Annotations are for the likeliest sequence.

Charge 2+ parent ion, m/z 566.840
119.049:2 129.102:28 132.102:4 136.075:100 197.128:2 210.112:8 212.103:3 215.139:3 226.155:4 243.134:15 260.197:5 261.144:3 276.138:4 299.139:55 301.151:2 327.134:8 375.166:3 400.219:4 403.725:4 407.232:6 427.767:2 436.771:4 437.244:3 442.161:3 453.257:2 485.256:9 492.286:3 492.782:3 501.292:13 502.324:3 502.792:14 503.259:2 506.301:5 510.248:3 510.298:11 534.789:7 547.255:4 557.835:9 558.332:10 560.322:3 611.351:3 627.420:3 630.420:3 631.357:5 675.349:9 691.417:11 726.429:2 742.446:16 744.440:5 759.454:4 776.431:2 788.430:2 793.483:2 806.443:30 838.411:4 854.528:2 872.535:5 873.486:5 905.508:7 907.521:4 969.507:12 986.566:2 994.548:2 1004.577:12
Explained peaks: imm Y (136.08), y2-H2O (243.13), y8^2+ (502.79), b8^2+ (501.29), y8 (1004.58), p-NH3^2+ (558.33), p-H2O^2+ (557.84), b5 (631.36), internal PNYKKL (744.44), b7 (872.54), y7 (907.52), y1 (132.10), b7^2+ (436.77), b6 (759.45), b2 (226.16), b8-NH3^2+ (492.78), b8-H2O^2+ (492.29), y4 (502.32), y2 (261.14), internal PN (212.10), y5 (630.42), internal PNY (375.17), y6 (793.48), b7-H2O^2+ (427.77), b4 (503.26), b7-H2O (854.53), y8-H2O (986.57)
Possible sequences:
1) KPNYKKLEL (confidence 99%)
Chemical formula: C53H89N13O14 | Calculated mass: 1131.6652 Da | Matched intensity: 45% | Cleavages seen: 8 of 8

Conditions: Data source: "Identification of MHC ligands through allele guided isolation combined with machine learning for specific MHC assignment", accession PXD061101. The sample material stems from Homo sapiens. Sample details: strain: LP-1; material: cell line MHC class I immunopeptides; extract: 35% acetonitrile C18 elution. No protease digestion was performed before the peptides were measured. Tandem mass spectra were obtained on Q Exactive by means of HCD fragmentation.